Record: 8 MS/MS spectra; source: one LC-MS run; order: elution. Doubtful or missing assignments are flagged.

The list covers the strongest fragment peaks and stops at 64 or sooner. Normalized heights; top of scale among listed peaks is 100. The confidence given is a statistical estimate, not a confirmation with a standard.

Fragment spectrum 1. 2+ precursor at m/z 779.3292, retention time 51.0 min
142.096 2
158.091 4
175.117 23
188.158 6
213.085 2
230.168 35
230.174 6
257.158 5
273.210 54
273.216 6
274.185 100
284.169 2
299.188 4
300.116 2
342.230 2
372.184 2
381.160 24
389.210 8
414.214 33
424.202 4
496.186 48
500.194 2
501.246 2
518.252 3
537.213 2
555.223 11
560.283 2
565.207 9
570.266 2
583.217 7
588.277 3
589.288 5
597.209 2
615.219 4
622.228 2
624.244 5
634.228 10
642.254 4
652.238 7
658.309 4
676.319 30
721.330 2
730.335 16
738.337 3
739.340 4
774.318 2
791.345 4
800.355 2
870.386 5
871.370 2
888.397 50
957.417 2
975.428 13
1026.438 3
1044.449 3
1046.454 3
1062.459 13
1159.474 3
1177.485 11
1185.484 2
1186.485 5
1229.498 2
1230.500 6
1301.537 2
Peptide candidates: {"[TMT6plex]-C[Trioxidation]DSSPDSAEDVR": "high, 90%"}
PTMs: a TMT 6/10/11-plex tag on the N-terminus and trioxidation on C1
Peaks accounted for: 175.117 (y1); 274.185 (y2); 389.210 (y3); 518.252 (y4); 589.288 (y5); 676.319 (y6); 791.345 (y7); 888.397 (y8); 975.428 (y9); 1062.459 (y10); 1177.485 (y11); 381.160 (b1); 496.186 (b2); 583.217 (b3); 158.091 (y1-NH3); 257.158 (y2-NH3); 372.184 (y3-NH3); 658.309 (y6-H2O); 774.318 (y7-NH3); 870.386 (y8-H2O); 871.370 (y8-NH3); 957.417 (y9-H2O); 1044.449 (y10-H2O); 1159.474 (y11-H2O); 565.207 (b3-H2O); 652.238 (b4-H2O); 555.223 (a3); 213.085 (internal-PD); 300.116 (internal-SPD); 500.194 (internal-PDSAE); 615.219 (internal-PDSAED); 230.168 (cleaved tag)

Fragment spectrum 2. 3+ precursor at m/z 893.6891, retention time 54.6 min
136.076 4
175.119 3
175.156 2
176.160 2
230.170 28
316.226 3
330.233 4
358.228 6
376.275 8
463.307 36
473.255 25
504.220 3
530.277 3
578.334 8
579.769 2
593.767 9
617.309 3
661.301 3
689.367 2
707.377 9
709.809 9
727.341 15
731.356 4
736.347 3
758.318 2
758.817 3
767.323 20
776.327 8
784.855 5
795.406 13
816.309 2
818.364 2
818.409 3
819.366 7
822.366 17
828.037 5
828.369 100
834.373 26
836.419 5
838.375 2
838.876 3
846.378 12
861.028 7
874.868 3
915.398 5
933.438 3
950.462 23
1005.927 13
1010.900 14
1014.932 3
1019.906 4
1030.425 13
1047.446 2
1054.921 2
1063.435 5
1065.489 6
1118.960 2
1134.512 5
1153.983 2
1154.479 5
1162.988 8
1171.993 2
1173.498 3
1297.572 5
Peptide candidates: {"[TMT6plex]-QN[Deamidated]GSNDSDRY[Phospho]S[Phospho]DNEEDSK[TMT6plex]": "high, 90%"}
PTMs: a TMT 6/10/11-plex tag on the N-terminus, deamidation on N2, phosphorylation on Y10, phosphorylation on S11 and a TMT 6/10/11-plex tag on K18
Organism: Homo sapiens
Peaks accounted for: 376.275 (y1); 463.307 (y2); 578.334 (y3); 707.377 (y4); 836.419 (y5); 950.462 (y6); 1065.489 (y7); 816.309 (y10++); 358.228 (b1); 473.255 (b2); 530.277 (b3); 617.309 (b4); 731.356 (b5); 846.378 (b6); 689.367 (y4-H2O); 818.409 (y5-H2O); 933.438 (y6-NH3); 1134.512 (y8-H3PO4); 767.323 (y10-H3PO4++); 1054.921 (y16-H3PO4++); 828.369 (b6-H2O); 915.398 (b7-H2O); 1030.425 (b8-H2O); 593.767 (b9-H2O++); 330.233 (a1); 861.028 (parent-H3PO4+++); 136.076 (imm(Y)); 230.170 (cleaved tag)

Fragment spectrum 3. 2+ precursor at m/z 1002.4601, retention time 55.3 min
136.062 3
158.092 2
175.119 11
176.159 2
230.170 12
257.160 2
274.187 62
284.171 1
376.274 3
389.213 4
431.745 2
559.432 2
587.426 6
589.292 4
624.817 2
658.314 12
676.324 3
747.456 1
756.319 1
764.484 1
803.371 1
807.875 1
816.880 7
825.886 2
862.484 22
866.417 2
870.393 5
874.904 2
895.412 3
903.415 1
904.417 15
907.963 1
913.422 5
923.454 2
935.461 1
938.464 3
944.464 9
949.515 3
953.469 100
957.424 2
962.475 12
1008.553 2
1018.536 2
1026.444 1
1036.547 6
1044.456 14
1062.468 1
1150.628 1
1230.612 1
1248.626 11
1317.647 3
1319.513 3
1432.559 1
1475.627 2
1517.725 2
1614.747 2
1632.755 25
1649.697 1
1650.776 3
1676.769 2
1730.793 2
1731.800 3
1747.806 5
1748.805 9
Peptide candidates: {"[TMT6plex]-K[TMT6plex]C[Carbamidomethyl]DSSPDS[Phospho]AEDVR": "very high, 99%"}
PTMs: a TMT 6/10/11-plex tag on the N-terminus, a TMT 6/10/11-plex tag on K1, carbamidomethylation on C2 and phosphorylation on S8
Peaks accounted for: 175.119 (y1); 274.187 (y2); 389.213 (y3); 589.292 (y5); 587.426 (b1); 747.456 (b2); 862.484 (b3); 949.515 (b4); 1036.547 (b5); 1248.626 (b7); 624.817 (b7++); 158.092 (y1-NH3); 257.160 (y2-NH3); 658.314 (y6-H3PO4); 870.393 (y8-H3PO4); 957.424 (y9-H3PO4); 1044.456 (y10-H3PO4); 1319.513 (y12-H3PO4); 1018.536 (b5-H2O); 1230.612 (b7-H2O); 1317.647 (b8-H3PO4); 1517.725 (b10-H3PO4); 1632.755 (b11-H3PO4); 816.880 (b11-H3PO4++); 866.417 (b12-H3PO4++); 559.432 (a1); 1008.553 (a5); 953.469 (parent-H3PO4++); 230.170 (cleaved tag)

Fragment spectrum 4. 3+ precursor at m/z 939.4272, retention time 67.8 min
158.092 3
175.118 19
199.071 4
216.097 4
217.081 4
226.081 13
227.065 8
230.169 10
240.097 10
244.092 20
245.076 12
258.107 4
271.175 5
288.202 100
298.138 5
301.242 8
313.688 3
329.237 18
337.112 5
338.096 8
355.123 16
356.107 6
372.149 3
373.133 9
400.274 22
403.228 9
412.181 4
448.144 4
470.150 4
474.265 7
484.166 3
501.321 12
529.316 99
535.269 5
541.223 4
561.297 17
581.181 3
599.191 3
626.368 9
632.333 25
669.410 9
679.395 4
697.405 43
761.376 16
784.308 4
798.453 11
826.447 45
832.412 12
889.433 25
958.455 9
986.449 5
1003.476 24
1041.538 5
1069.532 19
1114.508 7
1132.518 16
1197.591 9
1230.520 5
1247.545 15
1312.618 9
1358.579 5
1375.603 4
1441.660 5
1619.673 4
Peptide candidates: {"[TMT6plex]-VAEPAENEQDEQDENGAEASADLR": "very high, 99%"}
PTMs: a TMT 6/10/11-plex tag on the N-terminus
Organism: Homo sapiens
Peaks accounted for: 175.118 (y1); 288.202 (y2); 403.228 (y3); 474.265 (y4); 561.297 (y5); 632.333 (y6); 761.376 (y7); 832.412 (y8); 889.433 (y9); 1003.476 (y10); 1132.518 (y11); 1247.545 (y12); 1375.603 (y13); 1619.673 (y15); 329.237 (b1); 400.274 (b2); 529.316 (b3); 626.368 (b4); 697.405 (b5); 826.447 (b6); 1069.532 (b8); 1197.591 (b9); 1312.618 (b10); 1441.660 (b11); 158.092 (y1-NH3); 271.175 (y2-NH3); 986.449 (y10-NH3); 1114.508 (y11-H2O); 1230.520 (y12-NH3); 1358.579 (y13-NH3); 679.395 (b5-H2O); 301.242 (a1); 501.321 (a3); 669.410 (a5); 798.453 (a6); 1041.538 (a8); 216.097 (internal-EN-CO); 217.081 (internal-DE-CO); 226.081 (internal-EN-H2O); 227.065 (internal-DE-H2O); 240.097 (internal-EQ-H2O); 244.092 (internal-EN); 245.076 (internal-DE); 258.107 (internal-EQ); 298.138 (internal-AEP); 355.123 (internal-ENE-H2O); 372.149 (internal-NEQ); 373.133 (internal-ENE); 412.181 (internal-PAEN); 541.223 (internal-PAENE); 230.169 (cleaved tag)

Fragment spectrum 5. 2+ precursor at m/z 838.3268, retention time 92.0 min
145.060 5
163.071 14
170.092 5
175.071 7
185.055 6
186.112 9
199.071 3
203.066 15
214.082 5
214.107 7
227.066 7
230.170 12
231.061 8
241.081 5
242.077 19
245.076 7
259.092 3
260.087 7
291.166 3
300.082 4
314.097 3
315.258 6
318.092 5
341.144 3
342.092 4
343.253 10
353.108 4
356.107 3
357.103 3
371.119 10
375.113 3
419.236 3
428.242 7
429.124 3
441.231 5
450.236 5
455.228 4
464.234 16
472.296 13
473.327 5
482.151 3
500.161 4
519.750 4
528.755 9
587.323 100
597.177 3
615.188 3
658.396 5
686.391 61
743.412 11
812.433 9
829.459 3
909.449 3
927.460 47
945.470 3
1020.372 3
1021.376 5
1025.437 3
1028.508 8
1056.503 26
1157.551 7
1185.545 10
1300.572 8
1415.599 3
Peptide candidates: {"[TMT6plex]-IEDVGS[Phospho]DEEDDSG": "very high, 99%"}
PTMs: a TMT 6/10/11-plex tag on the N-terminus and phosphorylation on S6
Peaks accounted for: 163.071 (y2); 343.253 (b1); 472.296 (b2); 587.323 (b3); 686.391 (b4); 743.412 (b5); 1025.437 (b7); 145.060 (y2-H2O); 260.087 (y3-H2O); 375.113 (y4-H2O); 812.433 (b6-H3PO4); 927.460 (b7-H3PO4); 1056.503 (b8-H3PO4); 1185.545 (b9-H3PO4); 1300.572 (b10-H3PO4); 1415.599 (b11-H3PO4); 315.258 (a1); 658.396 (a4); 175.071 (internal-DS-CO); 185.055 (internal-DS-H2O); 203.066 (internal-DS); 227.066 (internal-ED-H2O); 231.061 (internal-DD); 241.081 (internal-EE-H2O); 245.076 (internal-ED); 259.092 (internal-EE); 300.082 (internal-DDS-H2O); 318.092 (internal-DDS); 230.170 (cleaved tag)

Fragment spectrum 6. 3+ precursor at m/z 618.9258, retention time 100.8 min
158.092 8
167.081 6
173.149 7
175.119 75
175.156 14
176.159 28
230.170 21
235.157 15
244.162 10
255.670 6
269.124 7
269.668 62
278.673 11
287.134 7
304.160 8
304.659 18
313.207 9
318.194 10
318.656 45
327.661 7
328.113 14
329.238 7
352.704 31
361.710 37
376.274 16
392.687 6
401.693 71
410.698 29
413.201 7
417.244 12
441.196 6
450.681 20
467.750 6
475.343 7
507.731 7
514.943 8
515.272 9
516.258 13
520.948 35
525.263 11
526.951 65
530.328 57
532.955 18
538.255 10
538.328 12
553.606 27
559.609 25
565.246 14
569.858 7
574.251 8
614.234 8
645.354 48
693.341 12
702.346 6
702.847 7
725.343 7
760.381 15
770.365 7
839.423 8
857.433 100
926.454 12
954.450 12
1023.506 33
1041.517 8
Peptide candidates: {"[TMT6plex]-T[Phospho]RS[Phospho]PS[Phospho]PDDILER": "very high, 99%"}
PTMs: a TMT 6/10/11-plex tag on the N-terminus, phosphorylation on T1, phosphorylation on S3 and phosphorylation on S5
Organism: Homo sapiens
Peaks accounted for: 175.119 (y1); 304.160 (y2); 417.244 (y3); 530.328 (y4); 645.354 (y5); 760.381 (y6); 857.433 (y7); 158.092 (y1-NH3); 287.134 (y2-NH3); 839.423 (y7-H2O); 926.454 (y8-H3PO4); 1023.506 (y9-H3PO4); 235.157 (b2-H3PO4++); 318.656 (b3-H3PO4++); 450.681 (b5-H3PO4++); 614.234 (b8-H3PO4++); 328.113 (internal-PDD); 441.196 (internal-PDDI); 230.170 (cleaved tag)

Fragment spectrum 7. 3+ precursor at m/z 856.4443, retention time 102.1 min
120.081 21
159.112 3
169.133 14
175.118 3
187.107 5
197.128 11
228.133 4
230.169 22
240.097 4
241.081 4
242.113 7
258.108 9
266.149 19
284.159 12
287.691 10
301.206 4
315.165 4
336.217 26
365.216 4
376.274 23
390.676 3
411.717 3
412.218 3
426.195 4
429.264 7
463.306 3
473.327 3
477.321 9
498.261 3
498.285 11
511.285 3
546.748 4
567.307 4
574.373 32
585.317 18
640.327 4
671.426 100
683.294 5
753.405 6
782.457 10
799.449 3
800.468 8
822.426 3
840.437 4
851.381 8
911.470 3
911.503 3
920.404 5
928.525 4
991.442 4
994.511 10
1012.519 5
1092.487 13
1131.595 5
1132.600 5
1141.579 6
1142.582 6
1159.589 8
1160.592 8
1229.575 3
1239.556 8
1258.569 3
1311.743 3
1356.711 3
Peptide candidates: {"[TMT6plex]-AQS[Phospho]SPASATFPVSVQEPPTK[TMT6plex]": "low, 50%", "[TMT6plex]-AQSS[Phospho]PASATFPVSVQEPPTK[TMT6plex]": "low, 50%"}
Organism: Homo sapiens
Peaks accounted for, assuming the first: 376.274 (y1); 477.321 (y2); 574.373 (y3); 287.691 (y3++); 671.426 (y4); 336.217 (y4++); 800.468 (y5); 928.525 (y6); 301.206 (b1); 429.264 (b2); 683.294 (b4); 851.381 (b6); 782.457 (y5-H2O); 911.503 (y6-NH3); 498.285 (b3-H3PO4); 585.317 (b4-H3PO4); 753.405 (b6-H3PO4); 840.437 (b7-H3PO4); 920.404 (b7-H2O); 911.470 (b8-H3PO4); 991.442 (b8-H2O); 1012.519 (b9-H3PO4); 1092.487 (b9-H2O); 1159.589 (b10-H3PO4); 1239.556 (b10-H2O); 159.112 (internal-VS-CO); 169.133 (internal-PV-CO); 187.107 (internal-VS); 197.128 (internal-PV); 228.133 (internal-VQ); 240.097 (internal-QE-H2O); 258.108 (internal-QE); 266.149 (internal-PVS-H2O); 284.159 (internal-PVS); 315.165 (internal-SVQ); 511.285 (internal-PVSVQ); 640.327 (internal-PVSVQE); 120.081 (imm(F)); 230.169 (cleaved tag); 1160.592 (b10-H3PO4 isotope)

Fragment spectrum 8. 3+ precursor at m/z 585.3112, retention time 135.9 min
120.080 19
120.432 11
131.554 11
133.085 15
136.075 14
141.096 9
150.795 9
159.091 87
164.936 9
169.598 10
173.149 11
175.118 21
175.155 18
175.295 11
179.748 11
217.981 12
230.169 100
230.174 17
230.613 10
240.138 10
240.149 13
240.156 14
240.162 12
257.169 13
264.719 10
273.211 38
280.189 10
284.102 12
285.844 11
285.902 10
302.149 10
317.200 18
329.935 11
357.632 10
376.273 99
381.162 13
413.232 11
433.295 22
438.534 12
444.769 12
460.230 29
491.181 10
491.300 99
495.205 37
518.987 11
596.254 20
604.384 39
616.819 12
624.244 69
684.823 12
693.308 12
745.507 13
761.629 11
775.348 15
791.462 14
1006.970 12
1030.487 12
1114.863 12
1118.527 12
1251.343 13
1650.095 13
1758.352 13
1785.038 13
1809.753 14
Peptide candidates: {"[TMT6plex]-C[Trioxidation]NEIINWLDK[TMT6plex]": "high, 90%"}
PTMs: a TMT 6/10/11-plex tag on the N-terminus, trioxidation on C1 and a TMT 6/10/11-plex tag on K10
Organism: Homo sapiens
Peaks accounted for: 376.273 (y1); 491.300 (y2); 604.384 (y3); 381.162 (b1); 495.205 (b2); 624.244 (b3); 596.254 (a3); 159.091 (imm(W)); 230.169 (cleaved tag)

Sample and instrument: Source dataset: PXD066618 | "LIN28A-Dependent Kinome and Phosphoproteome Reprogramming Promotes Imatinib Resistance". Sample from Homo sapiens. The study compares the proteome and phosphoproteome of the K562 chronic myeloid leukemia cell line with an imatinib-resistant derivative (ImR), cultured with or without imatinib, to find mediators of tyrosine kinase inhibitor resistance. Further TMT plexes compare ImR cells with LIN28A shRNA knockdown against scrambled control, and K562 cells overexpressing LIN28A against empty vector. Each run is a high-pH fraction of one multiplexed TMT-11plex pool, so conditions are mixed within each run. Sample details: material: cells; medium: IMDM with GlutaMAX and 10% fetal bovine serum; extract: pSer/pThr phosphopeptides (Ti4+-IMAC). Proteins were subjected to digestion with trypsin. Instrument: Q Exactive Plus, HCD.